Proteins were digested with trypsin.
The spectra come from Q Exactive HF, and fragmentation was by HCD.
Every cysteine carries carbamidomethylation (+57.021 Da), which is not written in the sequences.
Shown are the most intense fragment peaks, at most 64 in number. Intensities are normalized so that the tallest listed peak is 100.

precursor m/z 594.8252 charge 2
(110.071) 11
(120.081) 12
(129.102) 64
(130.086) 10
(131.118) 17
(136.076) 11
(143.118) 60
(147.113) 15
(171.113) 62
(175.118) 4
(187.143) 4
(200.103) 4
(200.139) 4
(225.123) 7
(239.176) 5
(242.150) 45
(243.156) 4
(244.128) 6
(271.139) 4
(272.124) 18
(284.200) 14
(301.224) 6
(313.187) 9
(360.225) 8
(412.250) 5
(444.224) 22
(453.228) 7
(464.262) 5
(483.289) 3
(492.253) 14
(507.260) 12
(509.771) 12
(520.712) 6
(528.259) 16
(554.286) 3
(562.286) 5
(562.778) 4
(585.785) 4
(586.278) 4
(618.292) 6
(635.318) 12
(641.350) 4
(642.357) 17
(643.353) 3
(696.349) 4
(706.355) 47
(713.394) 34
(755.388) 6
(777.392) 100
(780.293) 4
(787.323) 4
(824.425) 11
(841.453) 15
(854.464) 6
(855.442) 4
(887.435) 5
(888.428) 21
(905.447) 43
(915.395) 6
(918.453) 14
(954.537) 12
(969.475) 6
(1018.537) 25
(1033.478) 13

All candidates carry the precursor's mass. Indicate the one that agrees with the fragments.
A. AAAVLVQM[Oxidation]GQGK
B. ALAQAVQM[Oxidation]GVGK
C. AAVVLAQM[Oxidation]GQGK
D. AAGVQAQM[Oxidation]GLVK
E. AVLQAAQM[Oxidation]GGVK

E, which is AVLQAAQM[Oxidation]GGVK.

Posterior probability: 0.99
Annotated peaks: {"y1-H2O": 129.102, "y1-NH3": 130.086, "a2": 143.118, "y1": 147.113, "b2": 171.113, "internal-QA": 200.103, "internal-LQ": 242.150, "internal-QAA": 271.139, "b3": 284.200, "internal-LQA": 313.187, "y4": 360.225, "y9++": 453.228, "b5": 483.289, "y5": 507.260, "y10++": 509.771, "y6-NH3": 618.292, "y6": 635.318, "y7-CH4SO": 642.357, "y7": 706.355, "y8-CH4SO": 713.394, "y8": 777.392, "y9-CH4SO": 841.453, "y9-NH3": 888.428, "y9": 905.447, "y10-CH4SO": 954.537, "y10": 1018.537}